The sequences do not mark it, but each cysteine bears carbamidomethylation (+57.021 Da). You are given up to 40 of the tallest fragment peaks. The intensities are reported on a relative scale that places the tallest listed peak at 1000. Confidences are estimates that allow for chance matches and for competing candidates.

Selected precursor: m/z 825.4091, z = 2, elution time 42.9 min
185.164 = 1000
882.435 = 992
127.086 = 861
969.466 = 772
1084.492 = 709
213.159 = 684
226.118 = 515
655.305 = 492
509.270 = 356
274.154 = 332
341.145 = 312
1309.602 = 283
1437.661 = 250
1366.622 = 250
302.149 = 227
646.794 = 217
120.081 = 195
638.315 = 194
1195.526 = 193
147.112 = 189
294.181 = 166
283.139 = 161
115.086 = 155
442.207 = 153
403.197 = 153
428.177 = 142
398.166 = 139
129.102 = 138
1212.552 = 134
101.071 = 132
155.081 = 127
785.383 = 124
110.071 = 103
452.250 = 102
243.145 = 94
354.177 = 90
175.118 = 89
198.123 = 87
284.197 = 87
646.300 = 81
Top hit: VIAGPQDSPFEGGTFK (99%)
Elemental formula: C75H112N18O24
Mass error: -3.7 ppm
Species: Homo sapiens
Fragment assignments:
101.07 immonium Q
120.08 immonium F
127.09 internal GP-28
129.10 y1-18
147.11 y1
155.08 internal GP
185.16 a2
198.12 internal PQ-28
213.16 b2
226.12 internal PQ
283.14 internal GPQ
284.20 b3
294.18 y2
341.15 internal PQD
354.18 internal AGPQ
398.17 internal GPQD
428.18 internal PQDS
452.25 y4
509.27 y5
638.32 y6
646.30 y12-18(2+)
646.79 y12-17(2+)
655.31 y12(2+)
785.38 y7
882.44 y8
969.47 y9
1084.49 y10
1195.53 y11-17
1212.55 y11
1309.60 y12
1366.62 y13
1437.66 y14

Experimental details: The sample under study is from Homo sapiens. Sample details: clinical group: histologically normal; time: adult; material: liver; extract: basic reversed-phase peptide fractionation; method: basic reversed-phase fractionation, LTQ Orbitrap Velos; fraction: 13. Precursor fragmentation: HCD.